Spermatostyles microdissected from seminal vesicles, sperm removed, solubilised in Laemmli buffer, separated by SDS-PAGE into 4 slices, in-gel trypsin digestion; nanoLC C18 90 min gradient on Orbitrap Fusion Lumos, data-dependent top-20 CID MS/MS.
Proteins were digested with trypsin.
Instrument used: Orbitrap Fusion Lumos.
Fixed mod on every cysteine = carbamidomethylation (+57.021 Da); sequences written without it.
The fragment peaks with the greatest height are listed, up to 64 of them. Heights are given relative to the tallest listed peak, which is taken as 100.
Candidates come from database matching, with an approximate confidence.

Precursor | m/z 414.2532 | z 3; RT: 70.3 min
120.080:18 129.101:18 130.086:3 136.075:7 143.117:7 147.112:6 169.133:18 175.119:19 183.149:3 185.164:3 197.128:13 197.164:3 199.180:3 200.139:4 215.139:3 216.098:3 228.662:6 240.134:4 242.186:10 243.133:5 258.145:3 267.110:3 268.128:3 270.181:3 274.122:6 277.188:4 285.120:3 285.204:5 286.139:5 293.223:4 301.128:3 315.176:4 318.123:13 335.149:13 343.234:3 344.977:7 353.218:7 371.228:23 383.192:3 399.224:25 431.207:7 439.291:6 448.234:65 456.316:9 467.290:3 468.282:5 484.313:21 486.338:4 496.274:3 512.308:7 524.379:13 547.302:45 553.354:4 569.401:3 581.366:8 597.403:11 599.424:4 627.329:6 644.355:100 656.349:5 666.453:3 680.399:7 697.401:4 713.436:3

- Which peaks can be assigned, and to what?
  169.133 int. PV-CO | 175.119 y1 | 197.128 int. PV | 215.139 int. EI-CO | 240.134 int. KE-H2O | 242.186 b2 | 243.133 int. EI | 258.145 int. KE | 274.122 int. LC | 318.123 y2-NH3 | 335.149 y2 | 343.234 a3 | 353.218 b3-H2O | 371.228 b3 | 431.207 y3-NH3 | 448.234 y3 | 456.316 a4 | 467.290 b4-NH3 | 484.313 b4 | 547.302 y4 | 569.401 a5 | 597.403 b5 | 627.329 y5-NH3 | 644.355 y5

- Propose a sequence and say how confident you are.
  - LKEIIPVLCR (99%)

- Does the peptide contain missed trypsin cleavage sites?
  1: after K2.

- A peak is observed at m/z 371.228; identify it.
  m/z: 371.228 | Ion: b3 | Description: the first 3 residues (LKE), charge 1+

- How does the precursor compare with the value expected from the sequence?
  Calculated m/z 414.2530 implies an error of +0.4 ppm.